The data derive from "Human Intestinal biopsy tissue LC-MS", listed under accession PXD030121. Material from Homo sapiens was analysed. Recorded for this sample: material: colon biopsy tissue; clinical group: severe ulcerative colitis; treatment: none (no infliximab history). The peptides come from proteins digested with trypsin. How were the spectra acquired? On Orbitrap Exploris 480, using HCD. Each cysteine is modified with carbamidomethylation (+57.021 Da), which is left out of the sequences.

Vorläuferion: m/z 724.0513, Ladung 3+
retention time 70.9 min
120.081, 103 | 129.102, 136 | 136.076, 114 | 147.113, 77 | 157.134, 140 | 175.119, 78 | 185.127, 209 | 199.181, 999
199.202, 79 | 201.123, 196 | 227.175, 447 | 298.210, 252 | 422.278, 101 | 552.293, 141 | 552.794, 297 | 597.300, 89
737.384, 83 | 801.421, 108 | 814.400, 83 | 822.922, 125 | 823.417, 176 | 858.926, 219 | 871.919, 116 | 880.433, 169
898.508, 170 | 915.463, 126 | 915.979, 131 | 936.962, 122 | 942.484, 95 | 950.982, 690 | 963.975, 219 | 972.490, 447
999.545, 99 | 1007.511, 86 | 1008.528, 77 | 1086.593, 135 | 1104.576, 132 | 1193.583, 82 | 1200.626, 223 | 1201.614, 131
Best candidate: IIALDGDTK[+43.0058]NSTFSEIFKK - 75%
Peak identities: 147.113 [y_1], 422.278 [y_3], 898.508 [y_7], 999.545 [y_8], 1086.593 [y_9], 1200.626 [y_10], 822.922 [y_14²⁺], 880.433 [y_15²⁺], 936.962 [y_16²⁺], 972.490 [y_17²⁺], 227.175 [b_2], 298.210 [b_3], 129.102 [y_1-H2O], 814.400 [y_14-NH3²⁺], 871.919 [y_15-NH3²⁺], 963.975 [y_17-NH3²⁺], 199.181 [a_2], 157.134 [internal IA-CO], 185.127 [internal IA], 120.081 [imm. F], 823.417 [y_14²⁺ iso1]